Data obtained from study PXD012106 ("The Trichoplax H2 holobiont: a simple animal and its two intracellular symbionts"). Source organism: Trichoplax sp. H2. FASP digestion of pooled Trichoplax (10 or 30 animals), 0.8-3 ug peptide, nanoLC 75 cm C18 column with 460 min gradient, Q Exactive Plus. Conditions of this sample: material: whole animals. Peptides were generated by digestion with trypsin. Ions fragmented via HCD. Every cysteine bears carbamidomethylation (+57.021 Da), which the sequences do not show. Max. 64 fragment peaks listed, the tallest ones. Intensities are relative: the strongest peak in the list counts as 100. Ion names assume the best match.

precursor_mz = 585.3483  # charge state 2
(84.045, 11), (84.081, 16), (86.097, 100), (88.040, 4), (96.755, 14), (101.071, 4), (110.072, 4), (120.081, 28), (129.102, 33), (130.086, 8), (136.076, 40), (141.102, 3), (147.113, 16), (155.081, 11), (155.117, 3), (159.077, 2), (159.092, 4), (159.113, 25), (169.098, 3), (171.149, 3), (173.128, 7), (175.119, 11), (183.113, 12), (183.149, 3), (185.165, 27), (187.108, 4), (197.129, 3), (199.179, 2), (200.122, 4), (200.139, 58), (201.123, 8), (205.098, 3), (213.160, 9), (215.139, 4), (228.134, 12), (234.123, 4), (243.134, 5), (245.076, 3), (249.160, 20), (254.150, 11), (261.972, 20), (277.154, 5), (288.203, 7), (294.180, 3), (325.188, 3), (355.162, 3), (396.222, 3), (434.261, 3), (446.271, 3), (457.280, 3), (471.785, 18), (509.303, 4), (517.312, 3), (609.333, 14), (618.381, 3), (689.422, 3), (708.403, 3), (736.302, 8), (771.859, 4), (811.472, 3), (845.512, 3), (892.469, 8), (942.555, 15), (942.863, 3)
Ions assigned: {"86.097": "imm(L/I)", "200.139": "a(2)+", "471.785": "y(10)++", "84.081": "imm(K-NH3)", "942.555": "y(10)+", "228.134": "b(2)+", "254.150": "internal PGV", "325.188": "b(3)+", "845.512": "y(9)+", "396.222": "internal PGVAA", "434.261": "y(4)+", "689.422": "y(7)+", "618.381": "y(6)+"}
Possible sequences:
* NLPGVAALSSKL	0.90
Theoretical neutral mass: 1168.6816 Da | Mass error: +0.4 ppm | Bonds covered: 5 of 11 | From protein: Phosphoglycerate kinase (TRIADDRAFT_63295, B3RX85) | Precursor neutral mass: 1168.682 Da | Residues whose order the peaks leave open: N1-L2, G4-V5, A7-L8, S9-L12